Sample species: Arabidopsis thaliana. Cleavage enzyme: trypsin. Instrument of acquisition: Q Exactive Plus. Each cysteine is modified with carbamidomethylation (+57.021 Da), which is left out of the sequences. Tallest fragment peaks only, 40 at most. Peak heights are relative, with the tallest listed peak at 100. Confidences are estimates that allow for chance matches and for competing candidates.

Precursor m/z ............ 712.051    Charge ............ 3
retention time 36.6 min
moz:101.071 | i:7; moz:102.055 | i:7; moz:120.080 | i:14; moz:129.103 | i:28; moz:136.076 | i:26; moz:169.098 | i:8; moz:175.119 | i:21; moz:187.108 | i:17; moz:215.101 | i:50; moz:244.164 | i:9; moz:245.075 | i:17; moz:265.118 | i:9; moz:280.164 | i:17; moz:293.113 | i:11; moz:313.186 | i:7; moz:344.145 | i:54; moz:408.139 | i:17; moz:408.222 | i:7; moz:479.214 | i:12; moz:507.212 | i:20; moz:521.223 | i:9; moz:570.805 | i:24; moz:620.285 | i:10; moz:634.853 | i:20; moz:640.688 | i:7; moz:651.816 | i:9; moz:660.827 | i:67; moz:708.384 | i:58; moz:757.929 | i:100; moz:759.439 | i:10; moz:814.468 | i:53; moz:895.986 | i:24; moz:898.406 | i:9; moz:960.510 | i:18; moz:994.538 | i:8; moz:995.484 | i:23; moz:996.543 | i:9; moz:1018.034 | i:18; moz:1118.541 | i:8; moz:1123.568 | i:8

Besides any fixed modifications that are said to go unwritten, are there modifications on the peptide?
Modifications to report: none.

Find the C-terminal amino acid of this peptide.
Residue: arginine (R).

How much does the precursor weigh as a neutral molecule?
That works out to 2133.131 Da: (m/z − 1.00728) × 3.

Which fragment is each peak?
- 175.119: y1
- 408.222: y6 2+
- 570.805: y9 2+
- 634.853: y10 2+
- 708.384: y11 2+
- 757.929: y12 2+
- 814.468: y13 2+
- 895.986: y14 2+
- 960.510: y15 2+
- 1018.034: y16 2+
- 215.101: b2
- 344.145: b3
- 507.212: b4
- 620.285: b5
- 994.538: b8
- 1123.568: y9-NH3
- 187.108: a2
- 245.075: internal-DE
- 265.118: internal-EY-CO
- 293.113: internal-EY
- 408.139: internal-DEY
- 521.223: internal-DEYI
- 101.071: Imm-Q
- 102.055: Imm-E
- 120.080: Imm-F
- 136.076: Imm-Y

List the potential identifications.
VDEYIVFKPLDREQINR
Conf.: confident

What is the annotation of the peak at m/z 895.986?
m/z 895.986 is y14 2+: the last 14 residues (YIVFKPLDREQINR), charge 2+.

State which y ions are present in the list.
y1, y6, y9, y10, y11, y12, y13, y14, y15 and y16.

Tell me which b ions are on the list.
b2, b3, b4, b5 and b8.